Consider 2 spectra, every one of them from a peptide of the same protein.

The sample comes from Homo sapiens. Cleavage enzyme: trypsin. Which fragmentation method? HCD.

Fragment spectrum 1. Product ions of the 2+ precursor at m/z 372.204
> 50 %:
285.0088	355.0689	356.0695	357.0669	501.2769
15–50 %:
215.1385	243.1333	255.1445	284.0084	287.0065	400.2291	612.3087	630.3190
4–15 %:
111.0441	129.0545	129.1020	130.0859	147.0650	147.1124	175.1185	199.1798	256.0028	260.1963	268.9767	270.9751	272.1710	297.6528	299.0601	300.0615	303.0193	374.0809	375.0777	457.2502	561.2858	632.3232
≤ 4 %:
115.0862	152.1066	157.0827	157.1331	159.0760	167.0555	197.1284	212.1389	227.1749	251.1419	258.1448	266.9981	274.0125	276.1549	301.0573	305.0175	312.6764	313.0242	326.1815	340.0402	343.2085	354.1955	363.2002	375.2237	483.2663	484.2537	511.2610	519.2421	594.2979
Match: LETGAPR
Probability: 99%
Fragment ions: 175.12 = y1 | 215.14 = a2 | 243.13 = b2 | 251.14 = y5^2+ | 255.14 = y2-NH3 | 272.17 = y2 | 326.18 = y3-NH3 | 343.21 = y3 | 363.20 = prec-H2O^2+ | 400.23 = y4 | 483.27 = y5-H2O | 484.25 = y5-NH3 | 501.28 = y5 | 612.31 = y6-H2O | 630.32 = y6

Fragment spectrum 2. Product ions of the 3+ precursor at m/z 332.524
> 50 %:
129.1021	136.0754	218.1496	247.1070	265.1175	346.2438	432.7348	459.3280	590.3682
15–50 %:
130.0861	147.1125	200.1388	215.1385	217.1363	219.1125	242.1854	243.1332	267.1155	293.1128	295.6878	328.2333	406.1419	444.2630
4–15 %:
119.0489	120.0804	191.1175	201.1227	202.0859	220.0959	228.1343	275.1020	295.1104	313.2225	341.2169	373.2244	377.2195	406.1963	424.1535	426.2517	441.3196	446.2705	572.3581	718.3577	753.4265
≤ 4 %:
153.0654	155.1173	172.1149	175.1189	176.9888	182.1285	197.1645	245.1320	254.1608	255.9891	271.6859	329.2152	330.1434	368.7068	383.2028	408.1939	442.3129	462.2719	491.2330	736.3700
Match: IEYMIKAK
Probability: 99%
Fragment ions: 129.10 = y1-H2O | 130.09 = y1-NH3 | 136.08 = imm. Y | 147.11 = y1 | 200.14 = y2-H2O | 201.12 = y2-NH3 | 215.14 = a2 | 217.14 = int. MI-CO | 218.15 = y2 | 242.19 = int. IK | 243.13 = b2 | 245.13 = int. MI | 265.12 = int. EY-CO | 267.12 = int. YM-CO | 275.10 = int. EY-H2O | 293.11 = int. EY | 295.11 = int. YM | 295.69 = y5^2+ | 313.22 = int. IKA | 328.23 = y3-H2O | 329.22 = y3-NH3 | 346.24 = y3 | 368.71 = y6-NH3^2+ | 373.22 = int. MIK | 377.22 = y6^2+ | 406.14 = int. EYM-H2O | 406.20 = b3 | 408.19 = int. YMI | 424.15 = int. EYM | 432.73 = y7-H2O^2+ | 441.32 = y4-H2O | 444.26 = int. MIKA | 459.33 = y4 | 590.37 = y5 | 753.43 = y6

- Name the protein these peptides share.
  AP-1 complex subunit mu-1 (AP1M1, Q9BXS5).

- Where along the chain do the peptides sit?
  LETGAPR (142-148), IEYMIKAK (291-298).

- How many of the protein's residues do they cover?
  Covered: 15 of 423 residues = 4%.